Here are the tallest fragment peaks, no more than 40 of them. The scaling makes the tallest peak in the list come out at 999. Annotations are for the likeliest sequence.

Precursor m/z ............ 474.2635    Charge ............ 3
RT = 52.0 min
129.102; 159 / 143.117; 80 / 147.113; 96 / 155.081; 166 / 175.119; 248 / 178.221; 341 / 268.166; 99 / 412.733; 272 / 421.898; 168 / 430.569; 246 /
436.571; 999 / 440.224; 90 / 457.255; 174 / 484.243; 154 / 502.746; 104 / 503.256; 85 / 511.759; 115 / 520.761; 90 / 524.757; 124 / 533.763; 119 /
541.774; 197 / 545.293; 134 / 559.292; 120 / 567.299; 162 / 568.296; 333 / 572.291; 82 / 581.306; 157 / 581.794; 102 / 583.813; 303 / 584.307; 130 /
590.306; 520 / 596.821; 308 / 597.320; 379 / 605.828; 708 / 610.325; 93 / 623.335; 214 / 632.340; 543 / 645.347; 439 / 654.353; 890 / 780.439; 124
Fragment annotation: no ion series assigned
Rank 1: unassigned
Observed mass: 1419.769 Da

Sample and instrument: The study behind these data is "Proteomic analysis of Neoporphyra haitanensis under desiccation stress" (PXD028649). The biological material was derived from Pyropia haitanensis. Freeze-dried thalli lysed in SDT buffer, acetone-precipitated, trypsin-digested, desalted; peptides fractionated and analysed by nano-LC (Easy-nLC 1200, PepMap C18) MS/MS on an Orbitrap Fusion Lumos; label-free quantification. Protease: trypsin. Instrument used: Orbitrap Fusion Lumos. Fragmentation used: HCD.